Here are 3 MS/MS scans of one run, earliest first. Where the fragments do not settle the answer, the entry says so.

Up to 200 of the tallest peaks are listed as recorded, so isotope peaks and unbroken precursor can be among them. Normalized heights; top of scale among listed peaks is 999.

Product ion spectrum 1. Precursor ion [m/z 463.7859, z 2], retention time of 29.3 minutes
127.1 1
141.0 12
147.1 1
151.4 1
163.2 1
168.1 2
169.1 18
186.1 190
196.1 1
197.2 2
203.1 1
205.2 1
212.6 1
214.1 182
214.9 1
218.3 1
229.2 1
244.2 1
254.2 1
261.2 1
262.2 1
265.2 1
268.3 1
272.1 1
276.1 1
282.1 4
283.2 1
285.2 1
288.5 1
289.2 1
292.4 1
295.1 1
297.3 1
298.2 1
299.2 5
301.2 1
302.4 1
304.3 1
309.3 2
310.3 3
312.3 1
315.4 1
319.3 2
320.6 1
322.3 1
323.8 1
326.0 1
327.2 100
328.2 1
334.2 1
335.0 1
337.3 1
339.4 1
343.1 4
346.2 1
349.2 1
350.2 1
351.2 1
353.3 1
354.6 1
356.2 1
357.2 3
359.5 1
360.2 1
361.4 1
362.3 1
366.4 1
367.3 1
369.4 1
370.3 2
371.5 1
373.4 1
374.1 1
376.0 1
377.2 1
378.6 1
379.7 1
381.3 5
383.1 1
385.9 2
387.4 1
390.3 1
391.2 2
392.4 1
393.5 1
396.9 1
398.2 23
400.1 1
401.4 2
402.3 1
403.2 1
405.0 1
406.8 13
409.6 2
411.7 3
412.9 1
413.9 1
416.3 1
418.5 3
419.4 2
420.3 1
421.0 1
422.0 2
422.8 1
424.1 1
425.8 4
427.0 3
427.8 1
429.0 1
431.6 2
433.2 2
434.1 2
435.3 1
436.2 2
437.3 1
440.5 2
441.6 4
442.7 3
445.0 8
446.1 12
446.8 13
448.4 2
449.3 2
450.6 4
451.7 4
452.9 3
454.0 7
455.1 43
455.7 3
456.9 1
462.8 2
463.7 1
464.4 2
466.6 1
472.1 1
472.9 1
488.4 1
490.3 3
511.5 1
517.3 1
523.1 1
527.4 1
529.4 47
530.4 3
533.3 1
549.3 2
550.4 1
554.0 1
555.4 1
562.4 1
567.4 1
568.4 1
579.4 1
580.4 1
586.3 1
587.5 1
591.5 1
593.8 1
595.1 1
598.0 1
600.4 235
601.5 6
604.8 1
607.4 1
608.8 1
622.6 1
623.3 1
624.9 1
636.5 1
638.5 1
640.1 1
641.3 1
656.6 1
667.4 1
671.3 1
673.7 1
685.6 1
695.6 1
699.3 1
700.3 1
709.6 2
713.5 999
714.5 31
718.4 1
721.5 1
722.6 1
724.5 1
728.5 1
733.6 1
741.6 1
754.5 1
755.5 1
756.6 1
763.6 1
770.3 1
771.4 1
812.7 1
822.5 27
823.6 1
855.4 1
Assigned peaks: a2 186.1 | b2 214.1 | b3 327.2 | b4 398.2 | y5 529.4 | y5 13C 530.4 | y6 600.4 | y6 13C 601.5 | y7 713.5 | y7 13C 714.5
Suggested sequence: NVIAPITAK, probability 0.95
Chemical formula: C42H75N11O12; Mass error: -2.6 ppm

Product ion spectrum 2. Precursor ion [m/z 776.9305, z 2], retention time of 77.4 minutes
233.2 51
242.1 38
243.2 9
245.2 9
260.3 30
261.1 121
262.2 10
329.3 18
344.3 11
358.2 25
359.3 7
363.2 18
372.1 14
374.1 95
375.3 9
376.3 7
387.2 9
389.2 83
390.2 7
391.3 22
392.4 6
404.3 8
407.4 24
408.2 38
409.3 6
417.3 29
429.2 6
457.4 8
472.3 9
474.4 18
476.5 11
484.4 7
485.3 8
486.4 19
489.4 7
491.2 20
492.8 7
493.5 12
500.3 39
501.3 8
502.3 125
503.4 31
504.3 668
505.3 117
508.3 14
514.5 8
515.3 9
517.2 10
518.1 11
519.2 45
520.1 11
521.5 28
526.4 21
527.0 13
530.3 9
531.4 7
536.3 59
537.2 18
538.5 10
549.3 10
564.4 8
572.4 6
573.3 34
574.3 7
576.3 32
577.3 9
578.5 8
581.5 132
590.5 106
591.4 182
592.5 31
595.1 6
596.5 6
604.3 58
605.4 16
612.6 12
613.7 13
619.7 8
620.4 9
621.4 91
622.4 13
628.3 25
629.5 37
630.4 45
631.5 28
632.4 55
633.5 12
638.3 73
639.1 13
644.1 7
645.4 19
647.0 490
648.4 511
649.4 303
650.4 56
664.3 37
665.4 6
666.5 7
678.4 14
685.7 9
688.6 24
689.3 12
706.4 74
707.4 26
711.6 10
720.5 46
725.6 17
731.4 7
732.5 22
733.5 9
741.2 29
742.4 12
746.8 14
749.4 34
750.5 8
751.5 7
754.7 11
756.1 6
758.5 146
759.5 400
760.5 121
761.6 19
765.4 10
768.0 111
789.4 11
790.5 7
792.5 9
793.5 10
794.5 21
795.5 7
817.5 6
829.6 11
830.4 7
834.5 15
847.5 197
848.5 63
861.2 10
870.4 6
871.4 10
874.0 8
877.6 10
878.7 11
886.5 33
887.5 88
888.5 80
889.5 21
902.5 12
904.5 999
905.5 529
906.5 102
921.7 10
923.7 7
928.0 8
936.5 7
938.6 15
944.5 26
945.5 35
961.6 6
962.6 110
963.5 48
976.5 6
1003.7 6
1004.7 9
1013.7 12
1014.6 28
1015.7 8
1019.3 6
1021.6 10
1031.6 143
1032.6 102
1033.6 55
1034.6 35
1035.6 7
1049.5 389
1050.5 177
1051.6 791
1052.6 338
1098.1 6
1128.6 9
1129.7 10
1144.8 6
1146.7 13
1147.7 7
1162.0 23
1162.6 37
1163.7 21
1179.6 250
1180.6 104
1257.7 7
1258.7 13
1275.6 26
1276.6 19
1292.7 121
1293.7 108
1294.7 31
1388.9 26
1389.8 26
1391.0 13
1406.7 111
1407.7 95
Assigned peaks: no ion series assigned
Suggested sequence: unknown

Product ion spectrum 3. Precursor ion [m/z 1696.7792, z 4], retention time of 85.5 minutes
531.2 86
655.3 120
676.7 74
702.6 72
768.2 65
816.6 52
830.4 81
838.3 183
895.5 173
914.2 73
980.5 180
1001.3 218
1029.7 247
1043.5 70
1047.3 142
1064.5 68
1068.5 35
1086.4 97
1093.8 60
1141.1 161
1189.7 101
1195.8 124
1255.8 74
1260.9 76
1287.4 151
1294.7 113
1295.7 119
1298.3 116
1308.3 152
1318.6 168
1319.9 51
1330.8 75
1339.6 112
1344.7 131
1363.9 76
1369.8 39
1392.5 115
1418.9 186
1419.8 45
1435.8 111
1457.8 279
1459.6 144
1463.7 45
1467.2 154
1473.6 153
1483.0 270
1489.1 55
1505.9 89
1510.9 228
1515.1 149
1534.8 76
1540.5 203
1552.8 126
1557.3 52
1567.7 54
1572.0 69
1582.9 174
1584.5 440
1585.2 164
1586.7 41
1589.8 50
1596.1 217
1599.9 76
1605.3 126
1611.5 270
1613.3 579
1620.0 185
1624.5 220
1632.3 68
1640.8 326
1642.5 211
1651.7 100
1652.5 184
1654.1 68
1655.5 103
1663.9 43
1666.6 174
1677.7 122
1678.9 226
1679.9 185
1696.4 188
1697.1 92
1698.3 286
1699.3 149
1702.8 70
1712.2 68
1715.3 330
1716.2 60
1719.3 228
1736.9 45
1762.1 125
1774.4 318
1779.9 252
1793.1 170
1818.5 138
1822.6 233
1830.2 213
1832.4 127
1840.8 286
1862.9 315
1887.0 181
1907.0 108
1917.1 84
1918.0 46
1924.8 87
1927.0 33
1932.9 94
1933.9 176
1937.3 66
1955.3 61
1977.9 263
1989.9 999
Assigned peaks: no ion series assigned
Suggested sequence: no confident match

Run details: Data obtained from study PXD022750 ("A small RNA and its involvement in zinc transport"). Species sampled: Haloferax volcanii. Conditions of this sample: strain: H66; genotype: wild type; material: cells; extract: cytosolic fraction; medium: Hv-Ca medium with uracil; time: exponential phase (OD650 0.6-0.74). Proteolytic enzyme: trypsin. The mass spectrometer used was LTQ Orbitrap Velos, with CID as the fragmentation method. Fragments were measured at unit resolution, so match them within 0.5 m/z.